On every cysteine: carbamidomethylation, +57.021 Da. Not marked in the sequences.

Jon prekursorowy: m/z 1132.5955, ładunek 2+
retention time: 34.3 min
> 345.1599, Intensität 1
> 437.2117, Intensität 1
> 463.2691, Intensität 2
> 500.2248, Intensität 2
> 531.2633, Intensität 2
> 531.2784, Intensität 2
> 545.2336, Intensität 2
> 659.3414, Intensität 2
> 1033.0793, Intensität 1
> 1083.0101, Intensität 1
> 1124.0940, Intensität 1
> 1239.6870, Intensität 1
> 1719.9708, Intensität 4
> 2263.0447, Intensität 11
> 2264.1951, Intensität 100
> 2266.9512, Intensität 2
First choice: AEMNVPPSAKPGLTIVGAGPETK (0.60); else other (0.40)
Precursor neutral mass: 2263.176 Da
Marked peaks:
> 345.1599, Intensität 1 ?
> 437.2117, Intensität 1 ?
> 463.2691, Intensität 2 ?
> 500.2248, Intensität 2 ?
> 531.2633, Intensität 2 ?
> 531.2784, Intensität 2 y5
> 545.2336, Intensität 2 b5
> 659.3414, Intensität 2 y7
> 1033.0793, Intensität 1 ?
> 1083.0101, Intensität 1 ?
> 1124.0940, Intensität 1 parent-NH3++
> 1239.6870, Intensität 1 y13
> 1719.9708, Intensität 4 y18
> 2263.0447, Intensität 11 ?
> 2264.1951, Intensität 100 parent
> 2266.9512, Intensität 2 ?

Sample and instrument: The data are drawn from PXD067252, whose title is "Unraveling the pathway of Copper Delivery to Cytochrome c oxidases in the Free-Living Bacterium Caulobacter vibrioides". Origin (species): Caulobacter vibrioides NA1000. Protease: trypsin. Tandem mass spectra were obtained on timsTOF Pro.